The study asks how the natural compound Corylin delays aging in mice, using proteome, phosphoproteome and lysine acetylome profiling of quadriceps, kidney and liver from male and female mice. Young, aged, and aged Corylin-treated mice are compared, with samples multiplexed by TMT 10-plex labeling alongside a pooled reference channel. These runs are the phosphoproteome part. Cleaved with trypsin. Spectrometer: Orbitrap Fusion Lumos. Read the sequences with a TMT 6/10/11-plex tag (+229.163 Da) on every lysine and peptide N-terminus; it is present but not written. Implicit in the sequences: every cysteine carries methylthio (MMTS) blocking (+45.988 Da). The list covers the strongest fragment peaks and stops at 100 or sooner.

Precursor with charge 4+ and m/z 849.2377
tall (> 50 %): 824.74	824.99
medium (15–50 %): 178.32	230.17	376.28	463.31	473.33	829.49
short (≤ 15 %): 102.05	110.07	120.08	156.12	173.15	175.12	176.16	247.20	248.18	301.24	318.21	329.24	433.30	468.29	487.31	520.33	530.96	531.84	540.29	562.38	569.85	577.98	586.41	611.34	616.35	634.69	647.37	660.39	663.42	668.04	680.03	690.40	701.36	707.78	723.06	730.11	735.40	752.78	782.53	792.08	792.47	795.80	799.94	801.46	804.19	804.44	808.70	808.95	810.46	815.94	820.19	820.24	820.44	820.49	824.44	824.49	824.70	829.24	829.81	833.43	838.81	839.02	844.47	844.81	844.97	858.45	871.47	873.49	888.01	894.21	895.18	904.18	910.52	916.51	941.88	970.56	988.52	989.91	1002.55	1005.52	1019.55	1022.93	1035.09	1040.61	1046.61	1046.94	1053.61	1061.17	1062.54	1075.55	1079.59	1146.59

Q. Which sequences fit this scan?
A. VSAENQFGISKPLKS(+79.97)EEPVIPK (near certain, 98%)

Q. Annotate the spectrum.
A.
102.05  E immonium
120.08  F immonium
230.17  intact tag
301.24  a1
329.24  b1
376.28  y1
473.33  y2
487.31  b3
586.41  y3
616.35  b4
735.40  int(PLKS(+79.97))
782.53  y5
801.46  b11-18^2
810.46  b11^2
824.74  precursor-98^4
824.99  precursor-98^4 iso1
839.02  y11-98^2
858.45  b6
871.47  b17^3
888.01  y11^2
1005.52  b7
1040.61  y7
1061.17  y13-98^2
1062.54  b8

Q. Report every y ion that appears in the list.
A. y1, y2, y3, y5, y7 and y11.

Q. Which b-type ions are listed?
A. b1, b3, b4, b6, b7, b8, b11 and b17.

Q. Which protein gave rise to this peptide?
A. Titin (Ttn, A2ASS6), residues 32091 to 32112.